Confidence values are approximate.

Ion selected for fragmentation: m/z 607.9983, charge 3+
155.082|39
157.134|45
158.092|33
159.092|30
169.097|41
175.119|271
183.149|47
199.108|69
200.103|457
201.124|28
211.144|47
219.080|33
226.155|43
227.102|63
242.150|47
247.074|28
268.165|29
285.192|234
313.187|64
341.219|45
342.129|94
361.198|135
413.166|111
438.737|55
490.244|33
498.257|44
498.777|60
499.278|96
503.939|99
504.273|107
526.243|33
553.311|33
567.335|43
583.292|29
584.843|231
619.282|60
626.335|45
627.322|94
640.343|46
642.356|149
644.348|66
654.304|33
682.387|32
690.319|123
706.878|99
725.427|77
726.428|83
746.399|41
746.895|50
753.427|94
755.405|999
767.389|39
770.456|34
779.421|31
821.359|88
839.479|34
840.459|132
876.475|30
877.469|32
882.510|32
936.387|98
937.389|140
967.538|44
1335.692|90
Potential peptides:
1. AAGLPEDAIQLVPTRDR (very high)
Mods: none
Calculated mass: 1820.9745 Da
Mass error: -0.8 ppm
Bond coverage: 8 of 16
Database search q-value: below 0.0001
Protein match: Gamma-glutamyl phosphate reductase (proA, Q5LRY6)
Protein positions: 174-190
Organism: Ruegeria pomeroyi
Neutral mass: 1820.973 Da
Labelled peaks: 158.092 [y1-17], 175.119 [y1], 183.149 [LP-28 internal], 199.108 [PT internal], 200.103 [b3], 211.144 [LP internal], 227.102 [PE internal], 242.150 [IQ internal], 268.165 [GLP internal], 285.192 [a4], 313.187 [b4], 341.219 [QLV internal], 342.129 [PED internal], 413.166 [PEDA internal], 584.843 [y10^2+], 626.335 [y5-18], 627.322 [y5-17], 642.356 [y11^2+], 644.348 [y5], 654.304 [b7], 706.878 [y12^2+], 746.399 [y13-18^2+], 746.895 [y13-17^2+], 755.405 [y13^2+], 839.479 [y7-17], 840.459 [y15^2+], 967.538 [y8-17]

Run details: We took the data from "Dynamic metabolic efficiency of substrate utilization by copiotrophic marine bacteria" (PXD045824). The study's record names Alteromonas macleodii and Ruegeria pomeroyi DSS-3. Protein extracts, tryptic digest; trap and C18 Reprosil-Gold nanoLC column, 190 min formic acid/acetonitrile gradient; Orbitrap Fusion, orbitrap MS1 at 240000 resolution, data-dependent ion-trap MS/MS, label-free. Experimental condition: strain: DSS-3; material: cells; medium: glucose + acetate. Cleavage enzyme: trypsin. Source instrument: Orbitrap Fusion.